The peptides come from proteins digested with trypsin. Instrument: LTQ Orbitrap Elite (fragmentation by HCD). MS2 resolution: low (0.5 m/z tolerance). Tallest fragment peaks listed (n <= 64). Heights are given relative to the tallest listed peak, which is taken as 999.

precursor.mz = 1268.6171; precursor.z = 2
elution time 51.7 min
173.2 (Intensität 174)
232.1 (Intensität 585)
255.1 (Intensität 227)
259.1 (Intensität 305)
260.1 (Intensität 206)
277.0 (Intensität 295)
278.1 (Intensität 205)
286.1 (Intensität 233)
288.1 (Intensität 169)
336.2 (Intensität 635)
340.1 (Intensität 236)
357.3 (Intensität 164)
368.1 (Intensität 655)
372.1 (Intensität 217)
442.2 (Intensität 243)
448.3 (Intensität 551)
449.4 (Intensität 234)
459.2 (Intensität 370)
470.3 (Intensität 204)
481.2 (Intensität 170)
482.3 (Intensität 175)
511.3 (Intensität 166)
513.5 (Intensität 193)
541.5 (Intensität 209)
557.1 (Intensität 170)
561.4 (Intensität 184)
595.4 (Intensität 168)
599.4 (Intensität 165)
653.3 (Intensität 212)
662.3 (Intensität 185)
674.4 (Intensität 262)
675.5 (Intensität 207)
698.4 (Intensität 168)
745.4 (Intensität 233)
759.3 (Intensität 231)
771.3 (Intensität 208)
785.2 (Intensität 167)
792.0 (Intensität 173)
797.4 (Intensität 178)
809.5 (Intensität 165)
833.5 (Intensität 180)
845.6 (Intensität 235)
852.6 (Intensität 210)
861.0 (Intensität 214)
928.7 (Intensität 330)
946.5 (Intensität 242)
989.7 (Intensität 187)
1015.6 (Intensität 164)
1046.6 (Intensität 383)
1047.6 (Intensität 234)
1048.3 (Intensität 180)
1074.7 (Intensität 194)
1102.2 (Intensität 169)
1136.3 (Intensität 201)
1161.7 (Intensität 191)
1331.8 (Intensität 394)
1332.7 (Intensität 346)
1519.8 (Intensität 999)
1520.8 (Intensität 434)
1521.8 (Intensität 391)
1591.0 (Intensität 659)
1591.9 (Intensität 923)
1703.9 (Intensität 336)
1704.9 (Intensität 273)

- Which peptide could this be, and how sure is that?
  EM[Oxidation]LSPTSAIAGMGLDSDVALITDGR
Confidence: near certain
Other contenders: none found

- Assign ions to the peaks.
  1519.8 -> y15 | 1591.0 -> y16 | 232.1 -> y2 | 448.3 -> y4 | 1520.8 -> y15 M+1 | 1331.8 -> y13 | 1046.6 -> y10 | 459.2 -> b4-H2O | 1332.7 -> y13 M+1 | 1703.9 -> y17 | 259.1 -> b2-H2O | 1704.9 -> y17 M+1 | 674.4 -> y6 | 946.5 -> b9 | 1047.6 -> y10 M+1 | 745.4 -> y7 | 372.1 -> b3-H2O | 852.6 -> y17++ | 1074.7 -> b11 | 1161.7 -> y11 | 561.4 -> y5 | 833.5 -> b8

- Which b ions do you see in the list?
  b8, b9 and b11.